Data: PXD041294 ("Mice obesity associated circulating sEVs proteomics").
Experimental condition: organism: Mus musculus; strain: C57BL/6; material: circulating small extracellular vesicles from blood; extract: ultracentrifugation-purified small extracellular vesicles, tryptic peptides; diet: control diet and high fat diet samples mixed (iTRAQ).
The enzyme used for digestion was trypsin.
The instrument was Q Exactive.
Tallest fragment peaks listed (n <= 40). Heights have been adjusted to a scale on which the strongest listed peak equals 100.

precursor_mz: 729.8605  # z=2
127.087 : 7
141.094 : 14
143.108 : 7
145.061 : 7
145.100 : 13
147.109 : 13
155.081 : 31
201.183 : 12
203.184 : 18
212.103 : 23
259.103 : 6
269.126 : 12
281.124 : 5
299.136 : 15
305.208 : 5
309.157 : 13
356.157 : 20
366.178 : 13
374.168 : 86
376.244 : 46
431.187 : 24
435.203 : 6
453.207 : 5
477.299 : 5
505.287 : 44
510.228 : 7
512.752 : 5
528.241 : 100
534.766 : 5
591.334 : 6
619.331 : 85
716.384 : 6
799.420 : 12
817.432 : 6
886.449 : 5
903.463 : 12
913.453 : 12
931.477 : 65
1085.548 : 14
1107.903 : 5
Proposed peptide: [+304.2054]-AENPTNPGPGGSG (confidence 0.99)
PTMs: an iTRAQ 8-plex tag on the N-terminus | Elemental formula: C53[13C]7H95N18[15N]O23 | Calculated monoisotopic mass: 1457.7053 Da | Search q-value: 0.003 | Residues the ladder does not order: P9-G13
Peak assignments: 528.241 = y7 | 374.168 = y5 | 619.331 = b3 | 931.477 = b6 | 376.244 = b1 | 505.287 = b2 | 155.081 = int(PG) | 431.187 = y6 | 212.103 = int(NP) | 356.157 = y5-H2O | 299.136 = int(PGGS) | 1085.548 = b8 | 366.178 = int(NPGP) | 309.157 = int(PGPG) | 799.420 = b5-H2O | 913.453 = b6-H2O | 269.126 = int(NPG) | 145.061 = y2-H2O | 510.228 = y7-H2O | 127.087 = int(PG-CO) | 817.432 = b5 | 591.334 = a3 | 716.384 = b4 | 259.103 = y4-H2O | 453.207 = int(PGPGGS) | 477.299 = a2